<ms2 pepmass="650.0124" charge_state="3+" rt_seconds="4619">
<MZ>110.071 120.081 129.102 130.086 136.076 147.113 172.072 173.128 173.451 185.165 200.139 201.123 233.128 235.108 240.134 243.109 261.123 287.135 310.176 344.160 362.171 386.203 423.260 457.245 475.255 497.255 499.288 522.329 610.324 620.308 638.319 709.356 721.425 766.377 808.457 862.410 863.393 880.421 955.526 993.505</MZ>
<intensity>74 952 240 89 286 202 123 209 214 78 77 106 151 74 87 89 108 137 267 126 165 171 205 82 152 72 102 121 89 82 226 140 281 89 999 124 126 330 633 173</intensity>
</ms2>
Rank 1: PYTLYAGNLFSAQVLYK (confidence 99%)
Mods: none | Formula: C94H138N20O25 | Mass error: +0.6 ppm | Cleavages seen: 14 of 16
Peak annotations: {"147.113": "y1", "310.176": "y2", "423.260": "y3", "522.329": "y4", "721.425": "y6", "808.457": "y7", "955.526": "y8", "261.123": "b2", "362.171": "b3", "475.255": "b4", "638.319": "b5", "709.356": "b6", "766.377": "b7", "880.421": "b8", "993.505": "b9", "129.102": "y1-H2O", "130.086": "y1-NH3", "344.160": "b3-H2O", "457.245": "b4-H2O", "620.308": "b5-H2O", "862.410": "b8-H2O", "863.393": "b8-NH3", "233.128": "a2", "610.324": "a5", "172.072": "int. GN", "235.108": "int. YA", "243.109": "int. AGN", "287.135": "int. SAQ", "386.203": "int. SAQV", "120.081": "Imm-F", "136.076": "Imm-Y"}

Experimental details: The study's record names Sulfurospirillum multivorans and Sulfurospirillum cavolei NBRC 109482. Conditions of this sample: material: cells; extract: crude extract, short SDS gel cleanup. Protease used: trypsin. Tandem mass spectra were obtained on Orbitrap Fusion by means of HCD fragmentation.